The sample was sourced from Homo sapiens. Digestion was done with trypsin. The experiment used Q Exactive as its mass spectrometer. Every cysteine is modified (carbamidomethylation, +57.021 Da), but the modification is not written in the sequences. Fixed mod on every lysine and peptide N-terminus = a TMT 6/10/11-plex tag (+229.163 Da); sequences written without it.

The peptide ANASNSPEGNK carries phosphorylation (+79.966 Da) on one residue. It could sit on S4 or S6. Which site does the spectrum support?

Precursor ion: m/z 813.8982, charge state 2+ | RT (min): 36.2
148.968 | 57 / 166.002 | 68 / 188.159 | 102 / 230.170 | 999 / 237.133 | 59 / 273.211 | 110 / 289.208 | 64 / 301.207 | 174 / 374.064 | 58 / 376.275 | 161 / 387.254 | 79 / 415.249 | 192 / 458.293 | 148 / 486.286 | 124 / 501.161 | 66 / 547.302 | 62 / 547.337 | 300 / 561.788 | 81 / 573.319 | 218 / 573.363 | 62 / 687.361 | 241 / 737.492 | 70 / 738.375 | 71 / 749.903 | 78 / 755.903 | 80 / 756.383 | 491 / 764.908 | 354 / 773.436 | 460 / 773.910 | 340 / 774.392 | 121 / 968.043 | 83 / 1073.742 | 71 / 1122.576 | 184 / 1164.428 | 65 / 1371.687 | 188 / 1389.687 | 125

Fits S6, not S4: b4 at 573.319 and b5 at 687.361. The position is S6, as in ANASNS(+79.97)PEGNK.

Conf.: firm, 99%
Annotation: 376.275 (y1), 547.337 (y3), 773.436 (y5), 301.207 (b1), 415.249 (b2), 486.286 (b3), 573.319 (b4), 687.361 (b5), 756.383 (b6-H3PO4), 273.211 (a1), 387.254 (a2), 458.293 (a3), 764.908 (precursor-H3PO4 2+), 230.170 (cleaved tag)